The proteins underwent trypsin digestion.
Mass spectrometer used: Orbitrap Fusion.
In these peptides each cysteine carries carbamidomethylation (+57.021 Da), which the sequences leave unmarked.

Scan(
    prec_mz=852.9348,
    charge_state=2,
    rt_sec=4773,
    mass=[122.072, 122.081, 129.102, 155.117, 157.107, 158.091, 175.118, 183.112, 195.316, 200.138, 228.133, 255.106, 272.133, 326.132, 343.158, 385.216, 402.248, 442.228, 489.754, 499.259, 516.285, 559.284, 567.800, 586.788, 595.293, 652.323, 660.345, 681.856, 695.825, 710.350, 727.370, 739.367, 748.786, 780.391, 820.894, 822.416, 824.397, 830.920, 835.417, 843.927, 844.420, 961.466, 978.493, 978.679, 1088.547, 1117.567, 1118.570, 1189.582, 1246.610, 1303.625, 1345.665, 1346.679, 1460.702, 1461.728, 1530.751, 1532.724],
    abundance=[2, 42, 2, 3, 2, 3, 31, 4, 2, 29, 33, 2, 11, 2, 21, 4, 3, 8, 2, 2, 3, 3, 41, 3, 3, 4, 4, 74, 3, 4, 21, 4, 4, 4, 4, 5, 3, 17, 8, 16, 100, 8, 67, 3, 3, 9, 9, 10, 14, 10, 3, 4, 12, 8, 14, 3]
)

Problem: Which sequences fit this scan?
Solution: NLDVERPTYTNLNR
Match confidence: 0.99

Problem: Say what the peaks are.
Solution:
  157.107 y1-H2O
  158.091 y1-NH3
  175.118 y1
  200.138 a2
  228.133 b2
  272.133 y2-NH3
  326.132 b3-NH3
  343.158 b3
  385.216 y3-NH3
  402.248 y3
  442.228 b4
  489.754 y8++
  499.259 y4-NH3
  516.285 y4
  559.284 y9-NH3++
  567.800 y9++
  586.788 b10-NH3++
  595.293 b10++
  652.323 b11++
  681.856 y11++
  710.350 b6-NH3
  727.370 b6
  739.367 y12++
  780.391 y6
  843.927 p-H2O++
  844.420 p-NH3++
  961.466 y8-NH3
  978.493 y8
  1088.547 b9
  1117.567 y9-NH3
  1118.570 y9-NH3 isotope
  1189.582 b10
  1246.610 y10-NH3
  1303.625 b11
  1345.665 y11-NH3
  1346.679 y11-NH3 isotope
  1460.702 y12-NH3
  1530.751 b13

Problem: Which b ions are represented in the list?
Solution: b2, b3, b4, b6, b9, b10, b11 and b13.

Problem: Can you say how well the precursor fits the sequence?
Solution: m/z (calc) = 852.9368; error = -2.4 ppm.

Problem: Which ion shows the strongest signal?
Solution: The peak at m/z 844.420 comes from p-NH3++, that is, the whole peptide after loss of ammonia.

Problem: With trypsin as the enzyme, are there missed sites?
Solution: No.